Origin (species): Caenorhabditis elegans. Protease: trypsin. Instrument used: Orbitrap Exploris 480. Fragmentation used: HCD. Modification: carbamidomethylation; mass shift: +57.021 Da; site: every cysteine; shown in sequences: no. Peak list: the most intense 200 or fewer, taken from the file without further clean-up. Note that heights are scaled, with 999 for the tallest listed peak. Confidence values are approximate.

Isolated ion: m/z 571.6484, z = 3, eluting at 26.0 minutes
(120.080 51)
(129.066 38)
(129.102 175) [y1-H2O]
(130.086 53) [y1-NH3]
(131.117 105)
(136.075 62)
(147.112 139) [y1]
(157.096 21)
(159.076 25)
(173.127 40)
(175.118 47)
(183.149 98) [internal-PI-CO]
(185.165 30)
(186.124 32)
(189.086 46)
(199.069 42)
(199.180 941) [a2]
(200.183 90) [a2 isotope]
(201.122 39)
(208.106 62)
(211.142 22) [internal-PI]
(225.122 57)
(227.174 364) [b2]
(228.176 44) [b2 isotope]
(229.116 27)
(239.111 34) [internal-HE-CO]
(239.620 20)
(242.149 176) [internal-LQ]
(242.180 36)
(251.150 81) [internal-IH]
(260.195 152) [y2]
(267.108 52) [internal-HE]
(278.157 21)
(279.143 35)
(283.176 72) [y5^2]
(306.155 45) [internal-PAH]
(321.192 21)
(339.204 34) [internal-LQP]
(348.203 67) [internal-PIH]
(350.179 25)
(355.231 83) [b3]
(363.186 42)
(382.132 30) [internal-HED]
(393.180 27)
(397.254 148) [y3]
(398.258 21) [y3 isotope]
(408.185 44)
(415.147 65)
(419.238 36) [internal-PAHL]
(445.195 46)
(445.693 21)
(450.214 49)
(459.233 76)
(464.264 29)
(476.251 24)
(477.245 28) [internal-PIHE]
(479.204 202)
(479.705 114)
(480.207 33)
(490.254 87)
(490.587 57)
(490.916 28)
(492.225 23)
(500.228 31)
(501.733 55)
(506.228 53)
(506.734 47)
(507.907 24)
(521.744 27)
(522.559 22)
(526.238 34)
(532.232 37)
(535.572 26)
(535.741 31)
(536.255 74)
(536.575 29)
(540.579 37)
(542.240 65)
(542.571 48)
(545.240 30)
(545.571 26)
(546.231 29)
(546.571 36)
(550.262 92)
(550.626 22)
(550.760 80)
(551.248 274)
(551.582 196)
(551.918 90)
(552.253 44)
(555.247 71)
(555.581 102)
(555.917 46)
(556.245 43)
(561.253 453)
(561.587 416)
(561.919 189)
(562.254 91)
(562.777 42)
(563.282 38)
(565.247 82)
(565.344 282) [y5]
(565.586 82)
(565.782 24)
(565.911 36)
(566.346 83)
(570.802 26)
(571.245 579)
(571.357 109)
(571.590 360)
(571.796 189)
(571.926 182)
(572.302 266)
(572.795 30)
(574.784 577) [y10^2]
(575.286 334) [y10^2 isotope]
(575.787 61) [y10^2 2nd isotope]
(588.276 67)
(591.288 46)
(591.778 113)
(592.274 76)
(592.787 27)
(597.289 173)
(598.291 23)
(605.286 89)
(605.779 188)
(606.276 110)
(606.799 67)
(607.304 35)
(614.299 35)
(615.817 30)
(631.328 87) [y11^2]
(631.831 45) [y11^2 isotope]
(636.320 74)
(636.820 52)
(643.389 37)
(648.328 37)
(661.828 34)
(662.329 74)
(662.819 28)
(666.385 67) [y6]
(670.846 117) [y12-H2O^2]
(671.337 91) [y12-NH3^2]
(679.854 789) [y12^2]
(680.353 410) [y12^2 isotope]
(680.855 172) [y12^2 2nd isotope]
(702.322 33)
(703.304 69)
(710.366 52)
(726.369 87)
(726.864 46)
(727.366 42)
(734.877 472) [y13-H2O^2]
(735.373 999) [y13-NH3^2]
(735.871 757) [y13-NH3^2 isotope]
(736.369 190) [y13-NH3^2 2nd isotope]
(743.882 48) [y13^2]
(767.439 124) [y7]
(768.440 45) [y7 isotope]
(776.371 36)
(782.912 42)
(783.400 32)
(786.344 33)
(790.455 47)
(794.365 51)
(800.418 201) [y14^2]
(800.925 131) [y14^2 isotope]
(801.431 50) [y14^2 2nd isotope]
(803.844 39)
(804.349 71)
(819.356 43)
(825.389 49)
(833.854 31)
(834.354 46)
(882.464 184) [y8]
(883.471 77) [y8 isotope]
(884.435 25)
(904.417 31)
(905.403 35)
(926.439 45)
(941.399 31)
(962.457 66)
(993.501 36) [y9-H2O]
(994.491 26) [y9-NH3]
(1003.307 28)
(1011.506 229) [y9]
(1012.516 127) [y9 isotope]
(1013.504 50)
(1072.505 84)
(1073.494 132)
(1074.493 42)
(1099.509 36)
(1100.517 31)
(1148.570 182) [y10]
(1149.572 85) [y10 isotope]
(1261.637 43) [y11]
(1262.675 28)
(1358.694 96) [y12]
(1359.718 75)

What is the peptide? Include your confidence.
* ILQPIHEDTTPAHLK | almost certain, 99%

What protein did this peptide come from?
K Homology domain-containing protein (CELE_E02D9.1, Q8MXD9), residues 227 to 241.

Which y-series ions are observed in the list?
y1, y2, y3, y5, y6, y7, y8, y9, y10, y11, y12, y13 and y14.

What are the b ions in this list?
b2 and b3.